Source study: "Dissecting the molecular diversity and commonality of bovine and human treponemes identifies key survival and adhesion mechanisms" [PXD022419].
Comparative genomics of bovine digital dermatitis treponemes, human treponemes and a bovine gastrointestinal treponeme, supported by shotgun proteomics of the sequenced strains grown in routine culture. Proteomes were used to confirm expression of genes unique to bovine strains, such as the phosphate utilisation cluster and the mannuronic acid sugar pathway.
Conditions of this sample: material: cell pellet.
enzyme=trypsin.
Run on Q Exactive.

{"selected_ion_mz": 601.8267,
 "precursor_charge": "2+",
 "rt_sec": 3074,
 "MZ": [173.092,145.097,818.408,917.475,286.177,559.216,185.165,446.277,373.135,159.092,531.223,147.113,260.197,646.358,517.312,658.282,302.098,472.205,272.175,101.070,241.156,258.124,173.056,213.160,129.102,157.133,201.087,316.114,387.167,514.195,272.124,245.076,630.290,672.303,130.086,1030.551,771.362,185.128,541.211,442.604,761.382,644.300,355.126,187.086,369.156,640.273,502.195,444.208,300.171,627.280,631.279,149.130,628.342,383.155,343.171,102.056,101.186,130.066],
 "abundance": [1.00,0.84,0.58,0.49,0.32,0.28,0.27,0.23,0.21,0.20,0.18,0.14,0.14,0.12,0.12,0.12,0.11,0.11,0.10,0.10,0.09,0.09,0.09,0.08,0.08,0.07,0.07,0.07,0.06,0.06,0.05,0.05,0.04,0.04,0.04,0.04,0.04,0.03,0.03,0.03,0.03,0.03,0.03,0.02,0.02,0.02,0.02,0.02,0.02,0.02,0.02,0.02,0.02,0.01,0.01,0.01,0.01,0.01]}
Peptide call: TAIVGDEAWIK
Chance of being right: 99%
Elemental formula: C55H87N13O17 | Monoisotopic mass: 1201.6343 Da | Mass error: +3.8 ppm | Share of listed intensity explained: 81% | Cleavages seen: 9 of 10 | From protein: ABC transporter substrate-binding protein (HMPREF9195_00521, A0AA87NSU5) | Protein positions: 226-236 | Order not shown by the fragments: T1-A2
Annotation:
imm. E	102.056
y1-H2O	129.102
y1-NH3	130.086
a2	145.097
y1	147.113
int. AI-CO	157.133
imm. W	159.092
int. GD	173.056
b2	173.092
int. AI	185.128
int. IV-CO	185.165
int. EA	201.087
int. IV	213.160
int. DE	245.076
int. AW	258.124
y2	260.197
int. VGD	272.124
int. WI-CO	272.175
b3	286.177
int. WI	300.171
int. GDE	302.098
int. DEA	316.114
int. EAW-H2O	369.156
int. GDEA	373.135
int. EAW	387.167
y3	446.277
int. DEAW	502.195
y4	517.312
y5-H2O	628.342
y5	646.358
y6	761.382
y7	818.408
y8	917.475
y9	1030.551